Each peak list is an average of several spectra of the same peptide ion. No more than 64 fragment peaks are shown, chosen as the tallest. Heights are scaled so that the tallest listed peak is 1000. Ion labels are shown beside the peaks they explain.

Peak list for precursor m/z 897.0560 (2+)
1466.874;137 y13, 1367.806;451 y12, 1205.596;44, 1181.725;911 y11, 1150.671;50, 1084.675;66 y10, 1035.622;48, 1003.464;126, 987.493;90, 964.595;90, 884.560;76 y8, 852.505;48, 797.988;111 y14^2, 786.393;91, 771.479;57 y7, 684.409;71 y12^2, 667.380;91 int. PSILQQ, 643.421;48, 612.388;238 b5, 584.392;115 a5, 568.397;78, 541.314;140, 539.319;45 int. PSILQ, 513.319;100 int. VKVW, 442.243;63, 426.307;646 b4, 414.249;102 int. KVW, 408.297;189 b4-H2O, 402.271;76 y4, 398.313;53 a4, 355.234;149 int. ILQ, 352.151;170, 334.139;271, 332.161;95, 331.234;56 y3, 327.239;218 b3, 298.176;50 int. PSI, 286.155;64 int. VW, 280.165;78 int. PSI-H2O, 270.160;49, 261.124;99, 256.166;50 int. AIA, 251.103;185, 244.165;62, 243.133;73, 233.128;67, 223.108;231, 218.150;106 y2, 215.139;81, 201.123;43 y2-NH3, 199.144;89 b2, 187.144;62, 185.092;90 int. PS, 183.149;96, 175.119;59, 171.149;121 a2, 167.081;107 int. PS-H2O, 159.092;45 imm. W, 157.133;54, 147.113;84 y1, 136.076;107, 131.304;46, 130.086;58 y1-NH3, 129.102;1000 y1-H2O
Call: VVKVWPSILQQIAIAK (prob. 99%)
PTMs: none
Molecular formula: C86H145N21O20
Monoisotopic mass: 1792.0975 Da
Protein match: Serine/threonine kinase YeaG (yeaG, P0ACY3)
Protein positions: 196-211
Species: Escherichia coli

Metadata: The sample comes from Escherichia coli. Fragmentation was carried out by HCD.